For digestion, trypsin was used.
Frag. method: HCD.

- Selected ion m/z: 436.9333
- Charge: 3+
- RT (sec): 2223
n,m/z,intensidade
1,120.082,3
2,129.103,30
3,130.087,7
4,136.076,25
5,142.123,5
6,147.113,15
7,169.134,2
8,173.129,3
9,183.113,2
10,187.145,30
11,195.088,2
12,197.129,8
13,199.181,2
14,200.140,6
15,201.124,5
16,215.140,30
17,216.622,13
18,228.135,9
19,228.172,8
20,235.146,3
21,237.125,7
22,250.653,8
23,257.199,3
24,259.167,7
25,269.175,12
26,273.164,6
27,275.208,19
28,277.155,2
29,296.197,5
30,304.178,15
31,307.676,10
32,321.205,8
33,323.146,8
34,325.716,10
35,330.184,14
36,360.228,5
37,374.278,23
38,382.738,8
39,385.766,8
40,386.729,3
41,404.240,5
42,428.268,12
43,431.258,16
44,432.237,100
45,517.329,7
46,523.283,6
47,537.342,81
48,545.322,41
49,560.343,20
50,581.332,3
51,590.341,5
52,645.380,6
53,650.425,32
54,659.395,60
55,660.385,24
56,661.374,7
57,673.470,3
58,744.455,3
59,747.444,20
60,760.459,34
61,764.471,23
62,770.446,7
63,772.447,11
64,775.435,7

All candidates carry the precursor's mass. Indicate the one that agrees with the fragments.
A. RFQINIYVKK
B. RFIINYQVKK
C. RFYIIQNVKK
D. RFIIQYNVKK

Answer: A

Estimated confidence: confident
Peak assignments: immonium F (120.082), y1-H2O (129.103), y1-NH3 (130.087), immonium Y (136.076), y1 (147.113), internal IN-CO (200.140), b3++ (216.622), internal IN (228.135), internal VK (228.172), y2-H2O (257.199), y4++ (269.175), b4++ (273.164), y2 (275.208), internal IY (277.155), b2 (304.178), y5++ (325.716), b5++ (330.184), y3 (374.278), y6++ (382.738), b6++ (386.729), a3 (404.240), prec-NH3+++ (431.258), b3 (432.237), a4 (517.329), y4 (537.342), b4 (545.322), y5 (650.425), a6 (744.455), y6-NH3 (747.444), y6 (764.471), b6 (772.447)